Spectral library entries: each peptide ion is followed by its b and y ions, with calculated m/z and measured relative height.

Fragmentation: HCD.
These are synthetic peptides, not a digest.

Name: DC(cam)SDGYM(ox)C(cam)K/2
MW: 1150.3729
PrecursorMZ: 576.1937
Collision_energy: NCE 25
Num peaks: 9
147.113 78 y1
276.065 625 b2
307.143 163 y2
363.097 81 b3
454.179 110 y3
617.242 82 y4
674.264 197 y5
789.291 283 y6
876.323 999 y7

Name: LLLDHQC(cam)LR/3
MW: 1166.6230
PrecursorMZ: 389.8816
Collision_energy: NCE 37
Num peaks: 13
175.119 364 y1
227.175 85 b2
288.203 120 y2
288.650 4 y4++
357.179 630 y5++
414.693 189 y6++
448.234 507 y3
471.235 70 y7++
527.777 13 y8++
576.292 999 y4
713.351 450 y5
828.378 248 y6
941.462 36 y7

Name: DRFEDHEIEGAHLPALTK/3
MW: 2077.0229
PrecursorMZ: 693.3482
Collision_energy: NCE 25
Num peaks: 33
147.113 408 y1
248.160 352 y2
361.245 67 y3
390.242 255 y7++
400.670 165 b6++
454.272 250 y9++
465.191 999 b7++
518.793 107 y10++
521.733 498 b8++
529.334 507 y5
548.246 95 b4
575.335 310 y11++
586.254 639 b9++
614.765 289 b10++
639.856 65 y12++
642.419 239 y6
650.284 261 b11++
663.273 296 b5
708.386 393 y13++
718.813 595 b12++
765.899 109 y14++
775.355 589 b13++
779.477 210 y7
800.332 120 b6
859.400 192 b15++
903.955 113 y16++
907.536 276 y9
915.942 386 b16++
929.375 153 b7
966.466 151 b17++
1036.579 279 y10
1149.663 136 y11
1299.560 85 b11

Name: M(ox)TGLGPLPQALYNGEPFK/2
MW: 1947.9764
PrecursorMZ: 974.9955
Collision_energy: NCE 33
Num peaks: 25
147.113 58 y1
249.090 761 b2
294.181 59 y2
306.112 277 b3
391.234 379 y3
419.196 109 b4
476.217 62 b5
520.277 15 y4
577.298 105 y5
632.322 288 y11++
686.354 66 b7
691.341 190 y6
737.390 14 y13++
765.901 31 y14++
854.404 247 y7
911.466 13 b9
967.488 152 y8
982.503 12 b10
1038.526 209 y9
1095.587 10 b11
1166.584 54 y10
1263.637 999 y11
1376.721 49 y12
1473.774 218 y13
1530.795 233 y14

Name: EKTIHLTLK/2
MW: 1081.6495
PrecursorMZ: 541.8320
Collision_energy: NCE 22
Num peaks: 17
147.113 197 y1
258.145 180 b2
260.197 98 y2
359.193 121 b3
361.245 126 y3
413.263 55 y7++
468.779 25 b8++
472.277 79 b4
474.329 143 y4
477.311 348 y8++
609.336 75 b5
611.388 338 y5
722.420 72 b6
724.472 261 y6
823.467 52 b7
825.519 999 y7
936.551 147 b8

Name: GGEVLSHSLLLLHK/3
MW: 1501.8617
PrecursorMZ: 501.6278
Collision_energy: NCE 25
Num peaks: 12
115.050 176 b2
147.113 67 y1
244.093 308 b3
312.216 49 y5++
343.161 59 b4
397.256 83 y3
510.340 72 y4
524.319 413 y9++
580.861 976 y10++
623.424 126 y5
630.395 999 y11++
694.917 382 y12++

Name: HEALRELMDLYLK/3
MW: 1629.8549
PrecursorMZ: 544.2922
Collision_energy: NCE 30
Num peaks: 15
147.113 641 y1
226.119 126 b4++
260.197 338 y2
267.109 161 b2
490.753 56 b8++
536.344 74 y4
548.266 999 b9++
604.808 954 b10++
682.884 289 y11++
686.340 431 b11++
742.882 84 b12++
747.405 477 y12++
1095.525 100 b9
1208.609 176 b10
1371.673 55 b11

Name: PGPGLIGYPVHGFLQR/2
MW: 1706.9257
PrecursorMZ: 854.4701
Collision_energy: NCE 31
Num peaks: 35
155.081 90 b2
175.119 67 y1
252.134 8 b3
303.178 35 y2
309.156 176 b4
416.262 34 y3
422.240 486 b5
477.269 39 y8++
535.324 267 b6
558.801 20 y9++
563.330 23 y4
587.312 17 y10++
592.345 49 b7
620.352 145 y5
643.854 57 y11++
700.396 26 y12++
728.907 18 y13++
755.409 136 b8
757.410 146 y6
767.414 5 b15++
777.433 340 y14++
805.944 156 y15++
856.479 39 y7
951.530 24 b10
953.532 999 y8
1088.589 47 b11
1116.595 179 y9
1145.610 6 b12
1173.616 875 y10
1286.700 399 y11
1399.784 42 y12
1405.763 7 b14
1456.806 36 y13
1533.821 6 b15
1610.880 6 y15

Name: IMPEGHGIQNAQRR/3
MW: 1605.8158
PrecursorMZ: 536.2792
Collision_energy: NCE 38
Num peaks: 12
175.119 303 y1
245.132 50 b2
471.227 31 b4
471.765 187 y8++
528.249 20 b5
540.294 99 y9++
568.805 584 y10++
633.327 389 y11++
638.809 27 b12++
681.853 999 y12++
747.373 48 y13++
942.523 20 y8

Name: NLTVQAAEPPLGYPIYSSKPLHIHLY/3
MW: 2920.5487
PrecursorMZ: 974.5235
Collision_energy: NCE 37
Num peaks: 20
228.134 999 b2
329.182 613 b3
432.224 745 y3
545.308 111 y4
627.346 63 b6
679.367 43 y11++
682.367 196 y5
784.435 131 y13++
795.451 47 y6
892.504 439 y7
1020.599 110 y8
1048.072 328 y18++
1107.631 93 y9
1194.663 131 y10
1357.726 210 y11
1470.810 60 y12
1567.863 528 y13
1730.927 52 y14
1787.948 103 y15
1998.085 62 y17

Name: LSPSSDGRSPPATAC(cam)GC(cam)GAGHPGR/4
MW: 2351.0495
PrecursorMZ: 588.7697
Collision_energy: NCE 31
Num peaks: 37
175.119 80 y1
201.123 448 b2
232.140 76 y2
233.630 58 y4++
262.140 61 y5++
297.659 60 y6++
326.170 120 y7++
329.193 999 y3
406.185 93 y8++
434.696 183 y9++
466.252 158 y4
489.219 48 y15+++
514.711 348 y10++
523.274 407 y5
541.267 71 b11++
550.230 180 y11++
589.271 818 y18+++
594.311 126 y6
600.753 179 y12++
627.613 68 y19+++
636.272 43 y13++
651.332 440 y7
656.623 374 y20+++
684.798 136 y14++
685.634 681 y21+++
717.985 919 y22+++
733.325 126 y15++
746.996 171 y23+++
776.841 47 y16++
811.363 130 y8
868.384 400 y9
883.402 56 y18++
984.432 75 y20++
1027.948 62 y21++
1028.415 270 y10
1099.452 90 y11
1200.500 36 y12

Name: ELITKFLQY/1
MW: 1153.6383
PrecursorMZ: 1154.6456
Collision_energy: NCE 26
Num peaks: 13
243.134 98 b2
310.140 24 y2
356.218 111 b3
457.266 241 b4
570.292 37 y4
585.361 254 b5
698.387 274 y5
732.429 841 b6
799.435 352 y6
845.513 999 b7
912.519 94 y7
973.572 826 b8
1025.603 28 y8

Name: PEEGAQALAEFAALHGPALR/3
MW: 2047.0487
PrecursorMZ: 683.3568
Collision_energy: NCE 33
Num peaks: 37
175.119 264 y1
227.103 786 b2
288.203 27 y2
325.690 405 y6++
356.145 372 b3
382.232 63 y7++
413.167 114 b4
417.751 77 y8++
453.269 93 y9++
484.204 137 b5
513.314 999 y5
526.804 128 y10++
591.325 95 y11++
612.262 145 b6
626.844 228 y12++
650.373 885 y6
683.385 958 y13++
718.904 234 y14++
763.457 338 y7
768.378 83 b15++
782.933 160 y15++
796.384 82 b8
818.452 87 y16++
834.494 371 y8
846.963 146 y17++
867.421 86 b9
905.532 330 y9
911.484 260 y18++
976.005 124 y19++
996.463 184 b10
1052.600 253 y10
1143.532 38 b11
1181.643 199 y11
1252.680 271 y12
1285.606 35 b13
1365.764 102 y13
1436.801 66 y14

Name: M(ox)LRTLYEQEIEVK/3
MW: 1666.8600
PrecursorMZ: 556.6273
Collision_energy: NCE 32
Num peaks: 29
147.113 221 y1
209.118 7 b3++
244.658 6 y4++
246.181 418 y2
259.641 38 b4++
261.127 15 b2
316.183 83 b5++
373.208 15 y6++
375.224 209 y3
397.715 51 b6++
417.228 41 b3
437.729 4 y7++
462.236 78 b7++
488.308 299 y4
518.276 184 b4
526.266 33 b8++
590.787 35 b9++
617.350 371 y5
631.360 999 b5
704.378 54 y11++
745.409 317 y6
760.920 29 y12++
794.423 436 b6
874.452 212 y7
923.466 174 b7
1037.515 63 y8
1051.524 30 b8
1150.599 3 y9
1180.567 35 b9